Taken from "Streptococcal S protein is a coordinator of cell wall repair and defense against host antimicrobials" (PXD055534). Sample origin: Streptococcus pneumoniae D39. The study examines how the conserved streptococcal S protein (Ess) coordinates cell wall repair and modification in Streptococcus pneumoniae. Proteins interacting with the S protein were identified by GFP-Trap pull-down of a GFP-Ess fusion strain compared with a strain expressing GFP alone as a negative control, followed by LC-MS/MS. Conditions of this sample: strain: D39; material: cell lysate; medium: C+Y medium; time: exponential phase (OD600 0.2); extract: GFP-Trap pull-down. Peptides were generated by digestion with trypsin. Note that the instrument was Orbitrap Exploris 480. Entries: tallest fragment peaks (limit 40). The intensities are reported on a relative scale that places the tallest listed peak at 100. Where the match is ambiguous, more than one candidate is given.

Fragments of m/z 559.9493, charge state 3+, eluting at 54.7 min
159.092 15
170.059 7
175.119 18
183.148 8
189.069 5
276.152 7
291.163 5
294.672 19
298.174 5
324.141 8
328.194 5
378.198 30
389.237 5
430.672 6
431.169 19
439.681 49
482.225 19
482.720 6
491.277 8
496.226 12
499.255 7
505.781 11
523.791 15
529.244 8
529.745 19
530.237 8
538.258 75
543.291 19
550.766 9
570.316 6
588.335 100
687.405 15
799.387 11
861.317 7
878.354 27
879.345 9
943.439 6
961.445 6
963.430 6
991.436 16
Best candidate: WHQHSSDIVPISGSK
Match probability: 99%
Modifications: none
Monoisotopic mass: 1676.8271 Da
Mass error: -0.6 ppm
Share of listed intensity explained: 55%
Bonds covered: 7 of 14
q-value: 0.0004
Organism: Streptococcus pneumoniae
Explained peaks: {"immonium W": 159.092, "y3": 291.163, "y6++": 294.672, "internal PIS": 298.174, "b2": 324.141, "y4": 378.198, "b7-H2O++": 430.672, "b7-NH3++": 431.169, "b7++": 439.681, "y5": 491.277, "b8++": 496.226, "y6-H2O": 570.316, "y6": 588.335, "y7": 687.405, "b7-NH3": 861.317, "b7": 878.354, "b8": 991.436}